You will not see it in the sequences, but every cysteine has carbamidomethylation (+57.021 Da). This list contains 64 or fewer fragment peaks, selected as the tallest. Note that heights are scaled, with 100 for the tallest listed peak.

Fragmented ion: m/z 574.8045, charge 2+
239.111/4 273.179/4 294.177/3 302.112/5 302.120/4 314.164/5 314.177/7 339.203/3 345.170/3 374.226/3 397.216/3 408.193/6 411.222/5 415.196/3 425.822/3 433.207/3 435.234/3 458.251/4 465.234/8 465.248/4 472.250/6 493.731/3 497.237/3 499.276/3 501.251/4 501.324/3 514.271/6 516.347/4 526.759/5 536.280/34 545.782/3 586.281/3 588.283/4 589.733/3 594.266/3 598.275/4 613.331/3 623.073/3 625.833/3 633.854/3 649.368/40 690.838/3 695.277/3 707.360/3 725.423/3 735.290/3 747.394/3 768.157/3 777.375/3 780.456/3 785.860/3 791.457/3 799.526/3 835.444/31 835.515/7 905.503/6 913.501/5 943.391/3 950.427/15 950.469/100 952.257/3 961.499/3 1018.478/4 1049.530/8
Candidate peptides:
1. VVDWLAGNFK	99%
Modified residues: none | Bonds covered: 7 of 9 | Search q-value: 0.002
Fragment ions:
y(2)+ +FK 294.18
y(4)+ +GN 465.25
y(5)+ +A 536.28
y(6)+ +L 649.37
y(7)+ +W 835.44
y(8)+ +D 950.47
y(9)+ +V 1049.53
b(3)+ +VVD 314.18
b(5)+ +WL 613.33
DW internal 302.11
DWL internal 415.20

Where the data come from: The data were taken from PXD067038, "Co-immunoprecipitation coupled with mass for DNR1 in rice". Derived from Oryza sativa. The sample: strain: Zhonghua 11; genotype: pAct::DNR1-Flag transgenic; treatment: anti-Flag co-immunoprecipitation of DNR1-Flag; extract: anti-Flag immunoprecipitate, gel band. The enzyme used for digestion was trypsin. The instrument in this experiment was autoflex; ions were fragmented by CID.